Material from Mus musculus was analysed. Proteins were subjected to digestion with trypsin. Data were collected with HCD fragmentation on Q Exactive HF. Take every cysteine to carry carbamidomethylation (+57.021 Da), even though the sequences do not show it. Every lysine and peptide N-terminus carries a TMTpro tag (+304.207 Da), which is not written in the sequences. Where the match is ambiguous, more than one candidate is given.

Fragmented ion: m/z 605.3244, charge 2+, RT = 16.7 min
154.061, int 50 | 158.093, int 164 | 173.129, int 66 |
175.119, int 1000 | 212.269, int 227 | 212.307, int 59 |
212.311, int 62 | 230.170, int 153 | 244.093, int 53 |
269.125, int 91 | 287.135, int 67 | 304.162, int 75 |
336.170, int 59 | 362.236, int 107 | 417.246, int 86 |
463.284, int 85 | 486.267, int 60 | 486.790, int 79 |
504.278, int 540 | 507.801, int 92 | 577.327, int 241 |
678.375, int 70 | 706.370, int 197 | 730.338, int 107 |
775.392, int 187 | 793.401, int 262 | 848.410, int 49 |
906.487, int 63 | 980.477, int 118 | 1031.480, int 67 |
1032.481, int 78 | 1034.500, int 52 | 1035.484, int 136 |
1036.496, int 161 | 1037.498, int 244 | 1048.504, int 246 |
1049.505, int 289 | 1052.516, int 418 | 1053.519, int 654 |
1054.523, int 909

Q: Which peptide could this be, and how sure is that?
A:
* GTNESLER (confident)

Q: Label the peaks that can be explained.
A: 158.093 (y1-17); 175.119 (y1); 244.093 (int. NE); 287.135 (y2-17); 304.162 (y2); 362.236 (b1); 417.246 (y3); 463.284 (b2); 486.267 (y4-18); 504.278 (y4); 577.327 (b3); 678.375 (a4); 706.370 (b4); 730.338 (y6-17); 775.392 (b5-18); 793.401 (b5); 848.410 (y7); 906.487 (b6)

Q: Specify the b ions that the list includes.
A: b1, b2, b3, b4, b5 and b6.

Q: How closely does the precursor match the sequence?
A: We calculate m/z 605.3234, so the error is +1.7 ppm.